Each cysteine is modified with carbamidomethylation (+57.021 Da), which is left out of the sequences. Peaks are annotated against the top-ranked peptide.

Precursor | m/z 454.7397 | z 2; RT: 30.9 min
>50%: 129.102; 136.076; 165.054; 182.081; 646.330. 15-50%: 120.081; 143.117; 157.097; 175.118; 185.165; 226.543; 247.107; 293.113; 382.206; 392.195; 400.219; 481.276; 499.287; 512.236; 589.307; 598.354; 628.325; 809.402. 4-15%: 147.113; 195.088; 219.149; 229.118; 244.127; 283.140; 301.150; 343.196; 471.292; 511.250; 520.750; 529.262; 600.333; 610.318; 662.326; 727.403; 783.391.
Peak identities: 182.081 = y1; 809.402 = y7; 157.097 = b2; 400.219 = b4; 499.287 = b5; 598.354 = b6; 727.403 = b7; 293.113 = y2-H2O; 382.206 = b4-H2O; 481.276 = b5-H2O; 129.102 = a2; 244.127 = a3; 471.292 = a5; 229.118 = internal VE; 301.150 = internal GDK; 343.196 = internal DKV; 136.076 = imm. Y
Top candidate: VGDKVVEY, almost certain
Molecular formula: C41H65N9O14
Mass error: -0.3 ppm
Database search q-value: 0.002
Taxon: Fervidobacterium pennivorans
Measured neutral mass: 907.465 Da
Order not fixed by the main ion series: D3-K4

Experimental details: The sample analysed here came from Fervidobacterium pennivorans DSM 9078. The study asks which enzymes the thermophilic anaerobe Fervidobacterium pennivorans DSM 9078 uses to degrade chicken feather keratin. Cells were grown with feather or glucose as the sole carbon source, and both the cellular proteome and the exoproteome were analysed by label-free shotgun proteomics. Recorded for this sample: strain: DSM 9078; genome: CP003260. The digestion used trypsin. Mass spectrometer used: Orbitrap Exploris 480.